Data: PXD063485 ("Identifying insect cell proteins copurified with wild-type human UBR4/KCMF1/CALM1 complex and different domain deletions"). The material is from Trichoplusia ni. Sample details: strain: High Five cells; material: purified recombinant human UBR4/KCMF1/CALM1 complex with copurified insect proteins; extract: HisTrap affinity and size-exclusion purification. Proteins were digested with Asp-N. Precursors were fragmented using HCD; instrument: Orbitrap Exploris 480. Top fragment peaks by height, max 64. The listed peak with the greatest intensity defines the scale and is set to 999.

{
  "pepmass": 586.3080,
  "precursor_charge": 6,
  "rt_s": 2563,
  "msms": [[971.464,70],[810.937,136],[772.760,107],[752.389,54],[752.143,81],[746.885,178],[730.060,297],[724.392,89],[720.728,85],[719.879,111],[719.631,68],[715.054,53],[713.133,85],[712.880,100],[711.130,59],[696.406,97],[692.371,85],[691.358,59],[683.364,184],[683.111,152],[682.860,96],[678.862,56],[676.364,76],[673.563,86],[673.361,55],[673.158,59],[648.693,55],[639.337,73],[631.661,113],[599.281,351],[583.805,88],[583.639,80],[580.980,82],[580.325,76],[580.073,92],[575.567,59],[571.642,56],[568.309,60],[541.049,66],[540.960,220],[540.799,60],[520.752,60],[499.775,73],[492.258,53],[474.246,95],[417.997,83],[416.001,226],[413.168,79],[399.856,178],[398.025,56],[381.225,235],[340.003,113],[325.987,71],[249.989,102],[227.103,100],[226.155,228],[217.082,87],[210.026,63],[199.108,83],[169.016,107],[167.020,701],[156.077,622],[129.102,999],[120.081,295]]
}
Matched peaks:
156.08	y1
381.23	y3
971.46	y8
599.28	y10(2+)
399.86	y10(3+)
719.88	y12(2+)
631.66	y16(3+)
520.75	b8(2+)
746.89	b12(2+)
810.94	b13(2+)
540.96	b13(3+)
692.37	b17(3+)
730.06	b18(3+)
772.76	b19(3+)
492.26	y4-NH3
217.08	a2
413.17	PEGE internal
568.31	PKDNL internal
696.41	PKDNLK internal
120.08	Imm-F
Putative peptide: DEWRPAERPVQKKPKDNLKPEGEFEQPKH - 0.90
Modifications: none; Chemical formula: C156H242N46O47; Calculated mass: 3511.7960 Da; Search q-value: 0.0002; Protein match: Titin isoform X1 (LOC113495447, A0A7E5VNR1); Residues: 3048-3076; Organism: Trichoplusia ni; Neutral mass: 3511.804 Da